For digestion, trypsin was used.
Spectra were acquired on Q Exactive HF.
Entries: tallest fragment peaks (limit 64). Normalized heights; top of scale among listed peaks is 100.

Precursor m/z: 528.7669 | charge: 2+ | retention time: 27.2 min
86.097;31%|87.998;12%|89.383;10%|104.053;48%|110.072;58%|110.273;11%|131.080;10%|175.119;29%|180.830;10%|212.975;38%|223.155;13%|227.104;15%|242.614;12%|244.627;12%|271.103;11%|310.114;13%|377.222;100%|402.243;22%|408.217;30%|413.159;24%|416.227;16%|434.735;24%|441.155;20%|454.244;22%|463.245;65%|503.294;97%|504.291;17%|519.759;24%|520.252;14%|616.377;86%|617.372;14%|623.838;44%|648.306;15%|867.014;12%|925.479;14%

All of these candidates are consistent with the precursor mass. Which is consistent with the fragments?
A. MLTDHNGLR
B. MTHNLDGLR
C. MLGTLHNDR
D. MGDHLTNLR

(D)

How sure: confident, 99%
Fragment matches: 175.12 y1 | 402.24 y3 | 503.29 y4 | 616.38 y5 | 377.22 y6^2+ | 434.74 y7^2+ | 925.48 y8 | 463.25 y8^2+ | 441.16 b4 | 454.24 y8-H2O^2+ | 413.16 a4 | 519.76 parent-H2O^2+ | 520.25 parent-NH3^2+ | 310.11 int(GDH) | 86.10 immonium L/I | 104.05 immonium M | 110.07 immonium H